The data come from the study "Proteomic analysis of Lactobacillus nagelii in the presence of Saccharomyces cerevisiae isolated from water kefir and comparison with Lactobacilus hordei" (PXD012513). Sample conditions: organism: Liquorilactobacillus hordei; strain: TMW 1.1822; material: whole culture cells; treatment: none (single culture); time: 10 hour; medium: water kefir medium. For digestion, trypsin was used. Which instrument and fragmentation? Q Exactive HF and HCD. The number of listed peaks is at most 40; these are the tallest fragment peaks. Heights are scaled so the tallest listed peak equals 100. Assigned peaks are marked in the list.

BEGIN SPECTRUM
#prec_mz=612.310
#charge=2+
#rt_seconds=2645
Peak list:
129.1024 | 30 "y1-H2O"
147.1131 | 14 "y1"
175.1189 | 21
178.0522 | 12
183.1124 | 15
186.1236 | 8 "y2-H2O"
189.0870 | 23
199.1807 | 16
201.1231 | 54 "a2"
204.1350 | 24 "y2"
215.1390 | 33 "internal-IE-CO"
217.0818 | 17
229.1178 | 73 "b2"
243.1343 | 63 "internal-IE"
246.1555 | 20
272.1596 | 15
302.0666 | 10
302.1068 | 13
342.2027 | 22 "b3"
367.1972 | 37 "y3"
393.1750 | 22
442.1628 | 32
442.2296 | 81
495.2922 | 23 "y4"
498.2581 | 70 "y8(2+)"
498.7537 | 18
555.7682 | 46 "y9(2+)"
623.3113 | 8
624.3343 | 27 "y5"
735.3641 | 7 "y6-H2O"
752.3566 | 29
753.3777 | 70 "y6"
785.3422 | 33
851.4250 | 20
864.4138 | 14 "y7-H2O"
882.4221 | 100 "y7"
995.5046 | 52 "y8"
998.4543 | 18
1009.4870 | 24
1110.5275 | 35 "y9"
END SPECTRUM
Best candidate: LDIEEEKYGK
Est. probability: 99%
Modified residues: none
Monoisotopic mass: 1222.6081 Da
Explained intensity: 64%
Backbone bonds with an ion: 9 of 9
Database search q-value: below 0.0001
Source protein: Sodium ABC transporter ATP-binding protein (BSQ49_01305, A0A3Q8CXX4)
Organism: Liquorilactobacillus hordei
Observed mass: 1222.605 Da